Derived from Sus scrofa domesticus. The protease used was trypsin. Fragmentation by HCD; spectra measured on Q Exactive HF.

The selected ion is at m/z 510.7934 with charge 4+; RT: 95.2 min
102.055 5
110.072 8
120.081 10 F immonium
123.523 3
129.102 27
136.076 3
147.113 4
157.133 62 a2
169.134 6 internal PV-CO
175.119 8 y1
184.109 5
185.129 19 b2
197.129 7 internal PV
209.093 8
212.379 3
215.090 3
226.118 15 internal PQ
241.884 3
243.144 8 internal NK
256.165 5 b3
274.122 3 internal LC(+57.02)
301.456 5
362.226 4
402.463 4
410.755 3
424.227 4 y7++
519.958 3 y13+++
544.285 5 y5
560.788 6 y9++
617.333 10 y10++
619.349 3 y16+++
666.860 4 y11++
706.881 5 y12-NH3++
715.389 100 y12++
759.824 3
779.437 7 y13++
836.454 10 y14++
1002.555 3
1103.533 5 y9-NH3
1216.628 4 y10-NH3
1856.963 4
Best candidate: AIALNKPVLC(+57.02)LFRPQSGR
Match probability: 99%
Modified residues: carbamidomethylation on C10
Molecular formula: C91H154N28O23S
Cleavages seen: 11 of 17
Protein: 2'-deoxynucleoside 5'-phosphate N-hydrolase 1 (DNPH1, A0A8D2AIZ3)
Taxon: Sus scrofa
Measured neutral mass: 2039.144 Da